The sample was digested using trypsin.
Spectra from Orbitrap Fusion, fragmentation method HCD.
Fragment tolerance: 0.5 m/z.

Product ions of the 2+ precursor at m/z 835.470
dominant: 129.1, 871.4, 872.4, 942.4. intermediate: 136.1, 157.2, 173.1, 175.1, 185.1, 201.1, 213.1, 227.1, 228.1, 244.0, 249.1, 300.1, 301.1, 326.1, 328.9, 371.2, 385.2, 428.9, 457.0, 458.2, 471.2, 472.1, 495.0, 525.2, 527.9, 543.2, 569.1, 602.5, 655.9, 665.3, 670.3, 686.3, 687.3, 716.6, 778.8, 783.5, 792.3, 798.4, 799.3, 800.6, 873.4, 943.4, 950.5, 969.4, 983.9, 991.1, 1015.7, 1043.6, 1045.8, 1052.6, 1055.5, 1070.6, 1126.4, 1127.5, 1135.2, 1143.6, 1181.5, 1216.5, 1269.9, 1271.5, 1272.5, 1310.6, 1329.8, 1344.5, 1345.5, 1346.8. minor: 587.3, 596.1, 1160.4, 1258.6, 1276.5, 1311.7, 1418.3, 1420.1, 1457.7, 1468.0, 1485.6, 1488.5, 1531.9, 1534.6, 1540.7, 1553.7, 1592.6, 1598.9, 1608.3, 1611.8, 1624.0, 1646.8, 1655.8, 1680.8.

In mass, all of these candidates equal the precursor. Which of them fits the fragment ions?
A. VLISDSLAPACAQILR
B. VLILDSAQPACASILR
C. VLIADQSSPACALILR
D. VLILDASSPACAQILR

VLISDSLAPACAQILR, labeled A. Matched b and y ions: 13 for A, 6 for B, 9 for C and 10 for D.

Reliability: 99%
Peaks accounted for:
* 175.1 = y1
* 871.4 = y8
* 942.4 = y9
* 1055.5 = y10
* 1344.5 = y13
* 1457.7 = y14
* 213.1 = b2
* 326.1 = b3
* 799.3 = b8
* 686.3 = y6-NH3
* 1553.7 = y15-NH3
* 185.1 = a2
* 385.2 = a4
* 587.3 = a6
* 872.4 = y8 M+1
* 943.4 = y9 M+1
* 1345.5 = y13 M+1